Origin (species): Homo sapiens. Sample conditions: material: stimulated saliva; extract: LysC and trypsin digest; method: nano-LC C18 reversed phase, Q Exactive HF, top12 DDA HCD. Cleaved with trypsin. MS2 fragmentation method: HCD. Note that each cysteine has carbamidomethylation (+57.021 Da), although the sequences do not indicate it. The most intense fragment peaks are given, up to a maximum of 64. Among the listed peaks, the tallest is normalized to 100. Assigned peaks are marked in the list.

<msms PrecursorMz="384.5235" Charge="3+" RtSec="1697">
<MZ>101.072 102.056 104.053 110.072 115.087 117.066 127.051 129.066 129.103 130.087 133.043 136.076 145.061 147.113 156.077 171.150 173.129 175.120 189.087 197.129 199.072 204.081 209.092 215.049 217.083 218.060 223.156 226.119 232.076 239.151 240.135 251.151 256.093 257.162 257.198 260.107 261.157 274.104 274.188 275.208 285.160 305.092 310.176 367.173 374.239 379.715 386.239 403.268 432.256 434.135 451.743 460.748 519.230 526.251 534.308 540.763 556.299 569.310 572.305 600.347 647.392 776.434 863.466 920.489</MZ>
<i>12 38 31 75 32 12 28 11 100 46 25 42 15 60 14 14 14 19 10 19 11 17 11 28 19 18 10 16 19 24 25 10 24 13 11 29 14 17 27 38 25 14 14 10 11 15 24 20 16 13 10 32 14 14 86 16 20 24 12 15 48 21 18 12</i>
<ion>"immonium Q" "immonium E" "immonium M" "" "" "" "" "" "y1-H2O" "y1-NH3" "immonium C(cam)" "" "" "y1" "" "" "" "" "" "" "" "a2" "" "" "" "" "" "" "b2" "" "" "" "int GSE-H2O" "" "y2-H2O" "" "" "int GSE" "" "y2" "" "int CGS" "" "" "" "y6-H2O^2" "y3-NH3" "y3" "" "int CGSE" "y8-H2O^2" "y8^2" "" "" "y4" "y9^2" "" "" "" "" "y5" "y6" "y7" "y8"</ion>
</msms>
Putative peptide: ACGSEIMQKK
Confidence: almost certain, 99%
Elemental formula: C46H82N14O16S2
Calculated monoisotopic mass: 1150.5475 Da
Intensity explained: 51%
Bonds covered: 9 of 9
Taxon: Homo sapiens
Measured neutral mass: 1150.549 Da
Residues whose order the peaks leave open: none